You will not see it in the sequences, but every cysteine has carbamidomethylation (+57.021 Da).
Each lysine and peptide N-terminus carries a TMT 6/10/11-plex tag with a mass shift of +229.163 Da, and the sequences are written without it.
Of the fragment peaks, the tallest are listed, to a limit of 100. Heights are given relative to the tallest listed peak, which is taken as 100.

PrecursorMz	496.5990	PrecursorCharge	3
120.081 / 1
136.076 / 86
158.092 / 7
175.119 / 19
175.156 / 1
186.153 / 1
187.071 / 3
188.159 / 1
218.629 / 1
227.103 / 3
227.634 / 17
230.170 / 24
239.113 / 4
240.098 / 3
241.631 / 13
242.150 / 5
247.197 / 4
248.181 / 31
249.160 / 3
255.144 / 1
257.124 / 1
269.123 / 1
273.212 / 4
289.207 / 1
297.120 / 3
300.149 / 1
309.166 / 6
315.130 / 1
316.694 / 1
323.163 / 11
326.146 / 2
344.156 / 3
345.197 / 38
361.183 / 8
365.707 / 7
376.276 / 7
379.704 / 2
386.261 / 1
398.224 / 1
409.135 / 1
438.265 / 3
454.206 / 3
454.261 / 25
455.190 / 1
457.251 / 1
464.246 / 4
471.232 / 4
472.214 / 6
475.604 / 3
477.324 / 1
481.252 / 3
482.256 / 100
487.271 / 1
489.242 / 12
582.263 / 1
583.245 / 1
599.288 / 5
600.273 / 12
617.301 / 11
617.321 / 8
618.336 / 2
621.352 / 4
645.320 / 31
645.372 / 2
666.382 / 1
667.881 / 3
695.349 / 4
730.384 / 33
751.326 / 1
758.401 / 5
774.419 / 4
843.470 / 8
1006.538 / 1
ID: DHYILQQGER
ID confidence: 0.99
Calculated mass: 1486.7731 Da; Matched intensity: 77%; Bonds covered: 8 of 9; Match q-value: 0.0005; Protein: Phosphatidylinositide phosphatase SAC2 (INPP5F, Q9Y2H2); Position in protein: 8-17; Stretches of unproven order: G8-E9
Peak labels:
  482.256 b2
  136.076 immonium Y
  345.197 b1
  730.384 y6
  645.320 b3
  454.261 a2
  230.170 tag ion
  175.119 y1
  241.631 b2 2+
  489.242 y4
  600.273 y5-NH3
  617.301 y5
  323.163 b3 2+
  843.470 y7
  617.321 a3
  361.183 y3
  158.092 y1-NH3
  472.214 y4-NH3
  758.401 b4
  599.288 y5-H2O
  242.150 internal-LQ
  471.232 y4-H2O
  464.246 b2-H2O
  187.071 internal-GE
  297.120 internal-QGE-H2O
  344.156 y3-NH3
  379.704 b4 2+
  300.149 y5-H2O 2+
  315.130 internal-QGE
  257.124 internal-QQ
  1006.538 y8

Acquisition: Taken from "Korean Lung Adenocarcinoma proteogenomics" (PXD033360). Organism(s): Homo sapiens. Conditions of this sample: material: lung tissue; clinical group: never-smoker lung adenocarcinoma without EGFR or ALK alteration; extract: tryptic peptides, high-pH reversed-phase fraction, global proteome; fraction: 2. The protease used was trypsin. Peptides were fragmented with HCD and the spectra were recorded on Q Exactive.